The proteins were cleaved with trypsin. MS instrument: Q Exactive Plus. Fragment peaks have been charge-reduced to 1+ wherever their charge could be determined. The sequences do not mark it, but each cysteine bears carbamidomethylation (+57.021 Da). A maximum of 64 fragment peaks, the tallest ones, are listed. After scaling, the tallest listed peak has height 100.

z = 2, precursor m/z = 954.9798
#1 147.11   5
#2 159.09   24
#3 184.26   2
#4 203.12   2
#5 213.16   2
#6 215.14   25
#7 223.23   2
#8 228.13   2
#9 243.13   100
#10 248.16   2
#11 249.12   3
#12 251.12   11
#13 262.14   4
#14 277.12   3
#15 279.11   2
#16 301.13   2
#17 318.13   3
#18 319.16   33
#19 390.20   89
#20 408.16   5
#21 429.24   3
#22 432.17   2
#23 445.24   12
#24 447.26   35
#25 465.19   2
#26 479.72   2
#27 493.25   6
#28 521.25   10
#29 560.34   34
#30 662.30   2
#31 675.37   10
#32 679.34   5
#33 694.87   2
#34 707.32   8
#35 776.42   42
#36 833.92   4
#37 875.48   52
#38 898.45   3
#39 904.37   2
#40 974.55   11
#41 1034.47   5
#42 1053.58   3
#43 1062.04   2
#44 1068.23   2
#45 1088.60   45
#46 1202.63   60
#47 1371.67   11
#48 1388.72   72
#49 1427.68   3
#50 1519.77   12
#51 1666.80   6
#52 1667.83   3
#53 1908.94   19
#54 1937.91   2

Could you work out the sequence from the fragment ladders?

For the precursor at m/z 954.9798 in charge state 2+, the neutral mass is 1907.945 Da.

The y series is read from the C-terminus and starts from water plus a proton (19.018):
y1 147.11: +128.09 = K
y2 262.14: +115.03 = D
y3 319.16: +57.02 = G
y4 447.26: +128.10 = K
y5 560.34: +113.08 = L/I
y6 675.37: +115.03 = D
y7 776.42: +101.05 = T
y8 875.48: +99.06 = V
y9 974.55: +99.07 = V
y10 1088.60: +114.05 = N
y11 1202.63: +114.03 = N
y12 1388.72: +186.09 = W
y13 1519.77: +131.05 = M
The last y ion falls 389.18 short of MH+, which corresponds to an unread stretch

Take a proton (1.007) as the start and read the b series from the N-terminus:
b2 243.13: +242.12 = possibly E + L/I, or K + N (order not shown)
b3 390.20: +147.07 = F
b4 521.25: +131.05 = M
b5 707.32: +186.07 = W
b ion 1034.47: +327.15 = an unread stretch

Result: [242.12]FMWNNVVTDLKGDK, incomplete where a mass is shown. Any L could be I.

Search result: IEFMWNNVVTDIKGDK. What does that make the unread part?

IE weighs 242.127, for the gap of 242.12.
The whole peptide comes to 1907.945 Da, against 1907.945 measured.

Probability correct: 99%
Fragment matches: 147.11: y1, 262.14: y2, 319.16: y3, 447.26: y4, 560.34: y5, 675.37: y6, 776.42: y7, 875.48: y8, 974.55: y9, 1088.60: y10, 1202.63: y11, 1388.72: y12, 694.87: y12(2+), 1519.77: y13, 1666.80: y14, 833.92: y14(2+), 898.45: y15(2+), 243.13: b2, 390.20: b3, 521.25: b4, 707.32: b5, 1034.47: b8, 429.24: y4-H2O, 215.14: a2, 493.25: a4, 1908.94: parent, 249.12: EF-CO internal, 251.12: FM-CO internal, 277.12: EF internal, 279.11: FM internal, 301.13: WN internal, 318.13: MW internal, 408.16: EFM internal, 432.17: MWN internal, 465.19: FMW internal, 159.09: immonium W